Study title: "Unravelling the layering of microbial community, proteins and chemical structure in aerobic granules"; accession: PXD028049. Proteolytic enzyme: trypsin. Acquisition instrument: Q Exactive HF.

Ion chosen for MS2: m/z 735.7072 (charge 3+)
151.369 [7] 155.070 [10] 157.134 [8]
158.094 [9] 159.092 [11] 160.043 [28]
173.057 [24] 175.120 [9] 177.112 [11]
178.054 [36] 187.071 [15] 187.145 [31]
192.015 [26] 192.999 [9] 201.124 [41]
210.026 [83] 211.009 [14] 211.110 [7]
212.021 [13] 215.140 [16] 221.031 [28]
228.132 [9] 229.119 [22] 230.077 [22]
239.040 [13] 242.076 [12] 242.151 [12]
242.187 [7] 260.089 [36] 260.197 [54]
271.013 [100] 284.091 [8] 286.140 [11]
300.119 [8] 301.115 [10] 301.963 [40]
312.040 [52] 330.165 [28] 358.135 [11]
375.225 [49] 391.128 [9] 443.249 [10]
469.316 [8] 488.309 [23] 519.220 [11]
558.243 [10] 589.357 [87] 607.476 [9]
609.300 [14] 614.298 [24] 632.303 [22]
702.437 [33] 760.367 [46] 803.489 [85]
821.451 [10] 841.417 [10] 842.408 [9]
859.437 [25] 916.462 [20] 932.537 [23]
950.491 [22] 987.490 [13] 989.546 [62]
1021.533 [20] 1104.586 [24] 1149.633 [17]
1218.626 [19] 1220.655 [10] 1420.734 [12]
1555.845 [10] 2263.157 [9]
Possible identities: {"DGSMKIQVGANDGETITIDLK": "99%"}
Formula: C92H157N25O35S | Calculated mass: 2204.0995 Da | Mass error: +0.1 ppm | Cleavages seen: 18 of 20 | Neutral mass: 2204.100 Da
Assignments:
y2	260.197
y3	375.225
y4	488.309
y5	589.357
y6	702.437
y7	803.489
y8	932.537
y9	989.546
y10	1104.586
y11	1218.626
b2	173.057
b3	260.089
b4	391.128
b5	519.220
b6	632.303
b7	760.367
b8	859.437
b9	916.462
b10	987.490
y2-H2O	242.187
b3-H2O	242.076
b6-H2O	614.298
b8-H2O	841.417
b8-NH3	842.408
internal GE	187.071
internal TI-CO	187.145
internal ID-CO	201.124
internal TI	215.140
internal QV	228.132
internal ID	229.119
internal ND	230.077
internal IQ	242.151
internal AND	301.115
internal TID	330.165
internal GAND	358.135
internal ITID	443.249
internal KIQV	469.316